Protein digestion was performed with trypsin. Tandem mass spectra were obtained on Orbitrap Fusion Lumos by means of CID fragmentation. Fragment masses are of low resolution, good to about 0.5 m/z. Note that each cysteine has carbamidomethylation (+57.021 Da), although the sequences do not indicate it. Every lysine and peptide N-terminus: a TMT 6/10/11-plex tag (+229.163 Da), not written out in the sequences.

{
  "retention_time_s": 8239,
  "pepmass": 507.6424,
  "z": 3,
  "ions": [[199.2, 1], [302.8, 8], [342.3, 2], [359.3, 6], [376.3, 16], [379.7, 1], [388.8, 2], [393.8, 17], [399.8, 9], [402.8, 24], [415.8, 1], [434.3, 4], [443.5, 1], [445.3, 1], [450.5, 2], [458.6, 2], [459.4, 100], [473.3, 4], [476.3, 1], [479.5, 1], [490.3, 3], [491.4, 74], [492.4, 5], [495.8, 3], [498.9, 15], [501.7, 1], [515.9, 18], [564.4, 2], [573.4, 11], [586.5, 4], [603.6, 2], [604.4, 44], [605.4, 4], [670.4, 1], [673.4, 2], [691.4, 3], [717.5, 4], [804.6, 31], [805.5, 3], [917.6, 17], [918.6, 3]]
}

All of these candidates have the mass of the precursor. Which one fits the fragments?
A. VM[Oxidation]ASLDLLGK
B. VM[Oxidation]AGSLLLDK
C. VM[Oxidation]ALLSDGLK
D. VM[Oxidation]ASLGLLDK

The answer is B.

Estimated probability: 99%
Fragment ions: y1 (376.3), y2 (491.4), y4 (717.5), b2 (476.3), b5 (691.4), b6 (804.6), b6 2+ (402.8), b8 2+ (515.9), b9 2+ (573.4), y2-H2O (473.3), b5-H2O (673.4), b6-H2O 2+ (393.8), y6 2+ or b7 2+ (459.4), y3 or b4 (604.4), y6 or b7 (917.6), y2 iso1 (492.4), b6 iso1 (805.5)